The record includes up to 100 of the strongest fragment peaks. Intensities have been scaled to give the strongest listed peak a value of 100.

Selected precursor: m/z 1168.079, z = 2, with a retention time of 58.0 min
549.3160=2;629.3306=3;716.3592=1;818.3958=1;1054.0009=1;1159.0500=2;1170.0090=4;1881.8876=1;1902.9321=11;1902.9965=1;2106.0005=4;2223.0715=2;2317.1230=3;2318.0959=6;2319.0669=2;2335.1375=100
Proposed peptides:
  FGN[Deamidated]IPVSFNSGSTSYNINLFR	possible
Observed mass: 2334.143 Da
Peaks accounted for:
y4+: 549.3160
b6+: 629.3306
b7+: 716.3592
precursor-H2O++: 1159.0500
y17+: 1902.9321
precursor+: 2335.1375

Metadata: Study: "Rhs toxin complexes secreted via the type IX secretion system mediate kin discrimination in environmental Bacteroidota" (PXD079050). The sample was sourced from Chryseobacterium nematophagum. Recorded for this sample: material: culture supernatant (secreted proteins); genotype: wild type; time: overnight culture; extract: TCA precipitation. The sample was digested using trypsin. For these measurements the instrument was timsTOF HT.